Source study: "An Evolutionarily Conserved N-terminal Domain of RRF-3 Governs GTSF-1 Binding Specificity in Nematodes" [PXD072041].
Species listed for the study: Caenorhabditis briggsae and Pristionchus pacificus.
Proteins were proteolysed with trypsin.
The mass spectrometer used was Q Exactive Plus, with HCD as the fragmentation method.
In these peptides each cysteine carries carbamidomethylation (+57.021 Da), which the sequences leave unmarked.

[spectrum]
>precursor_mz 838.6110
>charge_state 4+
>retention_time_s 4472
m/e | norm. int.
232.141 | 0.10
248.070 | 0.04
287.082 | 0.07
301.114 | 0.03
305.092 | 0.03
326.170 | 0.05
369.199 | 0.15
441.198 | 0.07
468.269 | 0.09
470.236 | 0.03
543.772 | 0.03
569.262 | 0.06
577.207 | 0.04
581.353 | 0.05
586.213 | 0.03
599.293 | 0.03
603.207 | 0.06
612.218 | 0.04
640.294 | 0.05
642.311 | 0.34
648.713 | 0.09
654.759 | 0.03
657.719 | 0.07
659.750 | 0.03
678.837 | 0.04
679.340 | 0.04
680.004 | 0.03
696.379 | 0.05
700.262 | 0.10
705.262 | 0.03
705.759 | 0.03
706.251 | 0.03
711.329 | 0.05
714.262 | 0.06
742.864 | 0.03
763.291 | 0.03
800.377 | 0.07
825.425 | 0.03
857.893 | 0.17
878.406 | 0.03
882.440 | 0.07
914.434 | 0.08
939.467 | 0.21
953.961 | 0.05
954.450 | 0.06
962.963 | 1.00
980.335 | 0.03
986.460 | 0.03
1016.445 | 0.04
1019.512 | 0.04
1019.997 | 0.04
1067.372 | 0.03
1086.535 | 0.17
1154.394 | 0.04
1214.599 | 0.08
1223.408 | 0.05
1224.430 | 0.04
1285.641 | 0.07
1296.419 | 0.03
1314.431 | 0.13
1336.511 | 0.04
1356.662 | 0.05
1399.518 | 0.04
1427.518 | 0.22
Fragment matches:
* 232.141 = y_2
* 248.070 = SC internal
* 287.082 = b_3-H2O
* 305.092 = b_3
* 326.170 = PID internal
* 369.199 = y_3
* 441.198 = PIDD internal
* 468.269 = y_4
* 470.236 = y_9^2
* 543.772 = y_10^2
* 581.353 = y_5
* 599.293 = y_11-NH3^2
* 640.294 = PIDDQA internal
* 642.311 = y_18^3
* 648.713 = b_12-H2O^2
* 657.719 = b_12^2
* 678.837 = y_13^2
* 679.340 = y_13^2 isotope
* 680.004 = y_19^3
* 696.379 = y_6
* 705.262 = b_13-H2O^2
* 705.759 = b_13-H2O^2 isotope
* 714.262 = b_13^2
* 742.864 = y_14^2
* 800.377 = y_15^2
* 825.425 = y_7
* 857.893 = y_16^2
* 882.440 = y_8
* 914.434 = y_17^2
* 939.467 = y_9
* 953.961 = y_18-H2O^2
* 954.450 = y_18-NH3^2
* 962.963 = y_18^2
* 980.335 = b_9
* 1016.445 = y_28^3
* 1019.512 = y_19^2
* 1067.372 = b_10
* 1086.535 = y_10
* 1154.394 = b_11
* 1214.599 = y_11
* 1285.641 = y_12
* 1296.419 = b_12-H2O
* 1314.431 = b_12
* 1356.662 = y_13
* 1399.518 = a_13
* 1427.518 = b_13
Sequence: GSCSCYGHASSCIPIDDQAAQFGGEDIVHGR (0.99)
Modified residues: only the fixed ones
Chemical formula: C137H207N43O50S3
Matched intensity: 85%
Bonds covered: 22 of 30
Protein: Lam-1 (WBGene00098403, A0A2A6CB13)
Residues whose order the peaks leave open: G1-C3, S4-A9, G30-R31